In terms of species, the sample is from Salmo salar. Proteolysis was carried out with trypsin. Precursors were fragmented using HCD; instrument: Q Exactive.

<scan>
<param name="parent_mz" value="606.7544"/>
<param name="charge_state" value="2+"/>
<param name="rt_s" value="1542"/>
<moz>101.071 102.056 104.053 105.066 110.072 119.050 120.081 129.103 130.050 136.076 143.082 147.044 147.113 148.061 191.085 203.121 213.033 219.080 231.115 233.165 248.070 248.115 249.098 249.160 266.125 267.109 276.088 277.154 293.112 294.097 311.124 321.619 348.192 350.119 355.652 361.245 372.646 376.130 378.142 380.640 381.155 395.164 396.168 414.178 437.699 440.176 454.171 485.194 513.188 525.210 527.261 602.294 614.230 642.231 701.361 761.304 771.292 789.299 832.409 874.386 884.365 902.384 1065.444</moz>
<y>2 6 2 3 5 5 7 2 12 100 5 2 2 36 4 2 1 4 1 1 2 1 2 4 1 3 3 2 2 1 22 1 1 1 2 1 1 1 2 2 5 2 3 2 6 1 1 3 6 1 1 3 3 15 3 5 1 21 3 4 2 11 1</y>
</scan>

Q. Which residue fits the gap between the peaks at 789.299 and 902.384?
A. Here the gap is 113.085, a match for leucine or isoleucine (L/I) with its residue mass of 113.084.

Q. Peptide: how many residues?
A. Residue count: 9.

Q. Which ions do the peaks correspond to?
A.
y1 +E	148.061
y2 +Y	311.124
b2 +SC[Carbamidomethyl]	248.070
b3 +Q	376.130
b4 +H	513.188
b5 +E	642.231
b5^2	321.619
b6 +F	789.299
b7 +L	902.384
b8 +Y	1065.444
y1-H2O	130.050
y2-H2O	293.112
b6-H2O	771.292
b7-H2O	884.365
a4	485.194
a6	761.304
a7	874.386
internal HE-H2O	249.098
internal LY-CO	249.160
internal QH	266.125
internal HE	267.109
internal LY	277.154
internal HEF-H2O	396.168
internal HEF	414.178
internal HEFL	527.261
Q immonium	101.071
E immonium	102.056
H immonium	110.072
F immonium	120.081
Y immonium	136.076

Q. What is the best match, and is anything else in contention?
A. SC[Carbamidomethyl]QHEFLYE
Match probability: 0.99

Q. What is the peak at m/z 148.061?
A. mz=148.061; ion=y1; description=the last residue (E), charge 1+

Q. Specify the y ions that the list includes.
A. y1 and y2.

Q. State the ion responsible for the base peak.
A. The signal at m/z 136.076 corresponds to Y immonium, namely the immonium ion of tyrosine.

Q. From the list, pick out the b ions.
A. b2, b3, b4, b5, b6, b7 and b8.